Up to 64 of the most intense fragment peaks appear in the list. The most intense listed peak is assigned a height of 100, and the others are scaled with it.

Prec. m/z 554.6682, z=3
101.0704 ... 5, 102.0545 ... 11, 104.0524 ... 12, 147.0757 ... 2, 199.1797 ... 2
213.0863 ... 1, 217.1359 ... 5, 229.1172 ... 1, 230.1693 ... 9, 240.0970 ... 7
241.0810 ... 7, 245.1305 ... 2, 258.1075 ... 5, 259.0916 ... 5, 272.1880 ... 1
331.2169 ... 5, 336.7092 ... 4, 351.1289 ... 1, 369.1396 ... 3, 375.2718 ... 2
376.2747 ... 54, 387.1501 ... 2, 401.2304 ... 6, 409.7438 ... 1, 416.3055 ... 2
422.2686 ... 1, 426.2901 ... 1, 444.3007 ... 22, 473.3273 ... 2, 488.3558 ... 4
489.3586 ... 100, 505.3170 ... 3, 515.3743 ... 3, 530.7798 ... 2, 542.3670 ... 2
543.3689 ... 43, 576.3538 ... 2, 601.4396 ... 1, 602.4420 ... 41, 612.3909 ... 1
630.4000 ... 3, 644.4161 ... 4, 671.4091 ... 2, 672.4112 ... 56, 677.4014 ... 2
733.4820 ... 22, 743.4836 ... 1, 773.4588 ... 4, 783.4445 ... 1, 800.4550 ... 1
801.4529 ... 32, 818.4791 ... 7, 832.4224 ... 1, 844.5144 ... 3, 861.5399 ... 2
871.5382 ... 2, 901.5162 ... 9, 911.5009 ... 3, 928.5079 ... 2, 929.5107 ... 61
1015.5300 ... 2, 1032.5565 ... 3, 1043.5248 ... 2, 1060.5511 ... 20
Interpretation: [+229.1629]-TIVEEQMILK[+229.1629]
Estimated confidence: confident, 99%
Elemental formula: C69[13C]8H134N14[15N]2O21S
Monoisotopic mass: 1660.9839 Da
Mass error: -0.7 ppm
Share of listed intensity explained: 90%
Cleavages seen: 9 of 9
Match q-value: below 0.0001
Protein: Acyl-CoA dehydrogenase family member 9 (ACAD9, A0ABI7WV79)
Protein's organism: Felis catus
What each peak is: 376.2747 (y1), 489.3586 (y2), 602.4420 (y3), 733.4820 (y4), 861.5399 (y5), 331.2169 (b1), 444.3007 (b2), 543.3689 (b3), 672.4112 (b4), 801.4529 (b5), 929.5107 (b6), 1060.5511 (b7), 844.5144 (y5-NH3), 426.2901 (b2-H2O), 783.4445 (b5-H2O), 911.5009 (b6-H2O), 1043.5248 (b7-NH3), 416.3055 (a2), 515.3743 (a3), 644.4161 (a4), 773.4588 (a5), 901.5162 (a6), 1032.5565 (a7), 217.1359 (int MI-CO), 229.1172 (int VE), 240.0970 (int EQ-H2O), 241.0810 (int EE-H2O), 245.1305 (int MI), 258.1075 (int EQ), 259.0916 (int EE), 369.1396 (int EEQ-H2O), 387.1501 (int EEQ), 101.0704 (immonium Q), 102.0545 (immonium E), 104.0524 (immonium M), 230.1693 (intact tag)

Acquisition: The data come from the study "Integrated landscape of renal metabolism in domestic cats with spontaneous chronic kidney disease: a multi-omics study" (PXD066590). The specimen is from Felis catus. Conditions of this sample: material: kidney cortex. Proteins were proteolysed with trypsin. Instrument for these spectra: Orbitrap Fusion Lumos.